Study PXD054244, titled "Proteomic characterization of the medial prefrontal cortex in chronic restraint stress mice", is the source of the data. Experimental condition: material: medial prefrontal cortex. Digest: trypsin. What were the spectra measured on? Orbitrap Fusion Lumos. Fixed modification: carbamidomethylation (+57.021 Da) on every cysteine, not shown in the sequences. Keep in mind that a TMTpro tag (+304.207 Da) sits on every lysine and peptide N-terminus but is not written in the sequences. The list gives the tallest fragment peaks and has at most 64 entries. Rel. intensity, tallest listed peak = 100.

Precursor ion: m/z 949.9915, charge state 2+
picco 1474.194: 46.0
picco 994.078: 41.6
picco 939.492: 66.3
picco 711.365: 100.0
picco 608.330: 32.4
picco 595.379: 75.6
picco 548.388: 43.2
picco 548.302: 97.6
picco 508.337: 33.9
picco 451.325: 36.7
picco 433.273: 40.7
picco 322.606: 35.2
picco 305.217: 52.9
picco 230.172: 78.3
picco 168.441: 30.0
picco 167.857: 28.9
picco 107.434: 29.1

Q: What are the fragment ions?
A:
mz,ion
451.325,y1+ +K
508.337,y2+ +G
595.379,y3+ +S
433.273,b1+ +Q
548.302,b2+ +D
711.365,b3+ +Y
939.492,b5+ +ID
305.217,intact tag

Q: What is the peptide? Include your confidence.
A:
- QDYIDYSDSGK, 99%

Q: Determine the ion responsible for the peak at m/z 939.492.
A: m/z 939.492, ion b5+, the first 5 residues (QDYID), charge 1+.